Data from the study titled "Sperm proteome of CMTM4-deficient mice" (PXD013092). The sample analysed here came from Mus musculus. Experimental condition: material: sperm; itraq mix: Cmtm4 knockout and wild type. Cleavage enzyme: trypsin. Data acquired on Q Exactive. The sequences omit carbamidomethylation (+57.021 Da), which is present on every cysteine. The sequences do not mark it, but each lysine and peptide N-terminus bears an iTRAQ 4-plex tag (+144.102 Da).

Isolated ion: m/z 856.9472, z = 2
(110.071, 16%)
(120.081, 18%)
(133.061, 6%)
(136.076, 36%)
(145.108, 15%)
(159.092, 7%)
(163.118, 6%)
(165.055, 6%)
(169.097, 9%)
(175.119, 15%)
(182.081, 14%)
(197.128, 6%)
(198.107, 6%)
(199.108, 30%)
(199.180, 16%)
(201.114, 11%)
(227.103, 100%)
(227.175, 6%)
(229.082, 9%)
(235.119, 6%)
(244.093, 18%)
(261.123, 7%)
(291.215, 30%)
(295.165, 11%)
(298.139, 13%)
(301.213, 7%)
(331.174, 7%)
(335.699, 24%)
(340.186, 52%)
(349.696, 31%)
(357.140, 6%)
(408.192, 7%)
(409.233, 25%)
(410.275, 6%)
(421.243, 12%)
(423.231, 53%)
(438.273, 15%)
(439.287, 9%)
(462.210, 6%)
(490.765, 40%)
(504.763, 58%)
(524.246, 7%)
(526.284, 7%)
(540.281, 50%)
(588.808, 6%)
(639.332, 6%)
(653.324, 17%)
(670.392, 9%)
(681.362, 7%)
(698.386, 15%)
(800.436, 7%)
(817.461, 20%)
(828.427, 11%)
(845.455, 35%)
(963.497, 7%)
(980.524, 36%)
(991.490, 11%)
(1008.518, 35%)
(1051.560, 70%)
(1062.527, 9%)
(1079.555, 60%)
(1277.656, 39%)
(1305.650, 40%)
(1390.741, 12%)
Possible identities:
- RHPYFYAPELLY 0.99
Modified residues: only the fixed ones
Monoisotopic mass: 1711.8844 Da
Mass error: -2.7 ppm
Backbone bonds with an ion: 10 of 11
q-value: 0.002
Measured neutral mass: 1711.880 Da
Termini: one end was not made by the enzyme
Annotated peaks:
110.071 → immonium H
120.081 → immonium F
136.076 → immonium Y
145.108 → intact tag
182.081 → y1
295.165 → y2
298.139 → int(APE)
301.213 → b1
340.186 → int(PEL)
408.192 → int(PYF)
410.275 → a2
421.243 → b2-17
438.273 → b2
504.763 → b6^2+
540.281 → b7^2+
588.808 → b8^2+
653.324 → b9^2+
670.392 → a4
681.362 → b4-17
698.386 → b4
817.461 → a5
828.427 → b5-17
845.455 → b5
980.524 → a6
991.490 → b6-17
1008.518 → b6
1051.560 → a7
1062.527 → b7-17
1079.555 → b7
1277.656 → a9
1305.650 → b9